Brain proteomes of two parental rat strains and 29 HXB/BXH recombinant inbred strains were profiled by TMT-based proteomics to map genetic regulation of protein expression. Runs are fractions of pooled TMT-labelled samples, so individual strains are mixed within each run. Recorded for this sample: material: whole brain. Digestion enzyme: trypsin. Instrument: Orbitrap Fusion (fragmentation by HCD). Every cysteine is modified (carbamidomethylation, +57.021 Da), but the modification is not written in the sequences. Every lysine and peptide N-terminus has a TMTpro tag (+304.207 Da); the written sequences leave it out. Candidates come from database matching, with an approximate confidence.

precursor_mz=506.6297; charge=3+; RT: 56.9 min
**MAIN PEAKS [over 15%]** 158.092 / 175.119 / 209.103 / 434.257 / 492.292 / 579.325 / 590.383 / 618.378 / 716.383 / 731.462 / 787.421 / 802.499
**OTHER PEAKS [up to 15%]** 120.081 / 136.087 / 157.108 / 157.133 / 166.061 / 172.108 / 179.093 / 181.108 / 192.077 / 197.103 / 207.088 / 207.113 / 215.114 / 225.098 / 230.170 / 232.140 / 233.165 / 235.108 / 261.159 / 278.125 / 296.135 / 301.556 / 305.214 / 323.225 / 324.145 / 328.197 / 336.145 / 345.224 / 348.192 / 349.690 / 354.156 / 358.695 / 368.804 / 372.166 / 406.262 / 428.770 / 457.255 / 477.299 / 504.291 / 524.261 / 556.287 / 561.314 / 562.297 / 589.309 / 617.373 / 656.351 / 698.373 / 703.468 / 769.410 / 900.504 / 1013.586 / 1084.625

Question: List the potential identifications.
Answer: EALLAHSFLGR
Match confidence: near certain, 99%
Next best: n/a

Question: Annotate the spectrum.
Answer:
- imm(F), 120.08
- y1-H2O, 157.11
- y1-NH3, 158.09
- y1, 175.12
- internal AH-CO, 181.11
- internal HS-CO, 197.10
- internal HS-H2O, 207.09
- internal SF-CO, 207.11
- internal AH, 209.10
- y2-NH3, 215.11
- internal HS, 225.10
- y2, 232.14
- internal FL-CO, 233.17
- internal SF, 235.11
- internal FL, 261.16
- internal AHS-H2O, 278.13
- internal AHS, 296.14
- cleaved tag, 305.21
- y3-NH3, 328.20
- y3, 345.22
- internal SFL, 348.19
- y6-H2O^2, 349.69
- internal HSF-H2O, 354.16
- y6^2, 358.70
- internal HSF, 372.17
- a1, 406.26
- b1, 434.26
- a2, 477.30
- y4, 492.29
- y5-H2O, 561.31
- y5-NH3, 562.30
- y5, 579.33
- a3, 590.38
- b3, 618.38
- y6-H2O, 698.37
- a4, 703.47
- y6, 716.38
- b4, 731.46
- y7-H2O, 769.41
- y7, 787.42
- b5, 802.50
- y8, 900.50
- y9, 1013.59
- y10, 1084.63

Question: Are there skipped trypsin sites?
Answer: Missed cleavages: none.